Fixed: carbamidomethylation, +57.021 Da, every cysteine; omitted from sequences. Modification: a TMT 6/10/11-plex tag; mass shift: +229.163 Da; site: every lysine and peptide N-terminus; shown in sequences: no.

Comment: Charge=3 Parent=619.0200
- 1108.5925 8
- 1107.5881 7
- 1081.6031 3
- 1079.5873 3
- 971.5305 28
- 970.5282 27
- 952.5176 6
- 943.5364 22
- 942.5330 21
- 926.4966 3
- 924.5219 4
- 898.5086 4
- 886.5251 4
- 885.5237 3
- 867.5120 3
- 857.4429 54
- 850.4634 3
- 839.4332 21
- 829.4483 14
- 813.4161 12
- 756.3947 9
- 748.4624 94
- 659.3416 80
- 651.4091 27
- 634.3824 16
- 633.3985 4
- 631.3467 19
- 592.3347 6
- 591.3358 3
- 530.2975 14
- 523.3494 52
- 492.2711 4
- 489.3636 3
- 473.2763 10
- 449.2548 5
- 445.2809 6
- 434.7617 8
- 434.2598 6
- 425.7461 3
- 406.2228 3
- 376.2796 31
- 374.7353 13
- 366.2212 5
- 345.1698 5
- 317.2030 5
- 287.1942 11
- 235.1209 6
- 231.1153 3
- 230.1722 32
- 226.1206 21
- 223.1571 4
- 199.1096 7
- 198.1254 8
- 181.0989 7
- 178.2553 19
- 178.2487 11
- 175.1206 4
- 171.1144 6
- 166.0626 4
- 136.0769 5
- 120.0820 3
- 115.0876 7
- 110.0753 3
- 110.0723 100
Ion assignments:
- y1 +K, 376.28
- y2 +F, 523.35
- y3 +Q, 651.41
- y4 +P, 748.46
- y4(2+), 374.74
- y5 +H, 885.52
- b1 +G, 287.19
- b2 +W, 473.28
- b3 +G, 530.30
- b4 +E, 659.34
- b5 +P, 756.39
- b6 +T, 857.44
- b7 +I, 970.53
- b8 +H, 1107.59
- y3-H2O, 633.40
- y3-NH3, 634.38
- y4-NH3(2+), 366.22
- b6-H2O, 839.43
- b7-H2O, 952.52
- a2, 445.28
- a4, 631.35
- a6, 829.45
- a7, 942.53
- a8, 1079.59
- PT-CO internal, 171.11
- PT-H2O internal, 181.10
- PQ-CO internal, 198.13
- PT internal, 199.11
- PQ internal, 226.12
- HP internal, 235.12
- PTIH internal, 449.25
- immonium H, 110.07
- immonium F, 120.08
- cleaved tag, 230.17
- a7 iso1, 943.54
- b7 iso1, 971.53
- b8 iso1, 1108.59
Sequence: GWGEPTIHPQFK [firm]
Modified residues: only the fixed ones
Chemical formula: C82[13C]8H133N19[15N]2O21
Monoisotopic mass: 1854.0194 Da
Protein match: Radical SAM domain protein (Dhaf_4182, B8FTU8)
Location: 94-105
Observed mass: 1854.038 Da
Specificity: one end was not made by the enzyme
Stretches of unproven order: none

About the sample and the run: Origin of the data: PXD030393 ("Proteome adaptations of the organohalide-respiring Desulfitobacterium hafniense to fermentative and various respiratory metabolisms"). Taxonomy: Desulfitobacterium hafniense DCB-2. Recorded for this sample: strain: DCB-2; material: cells; extract: OFF-Gel peptide fraction; fraction: 09. enzyme=trypsin. Acquisition details: instrument Orbitrap Fusion Lumos, fragmentation HCD.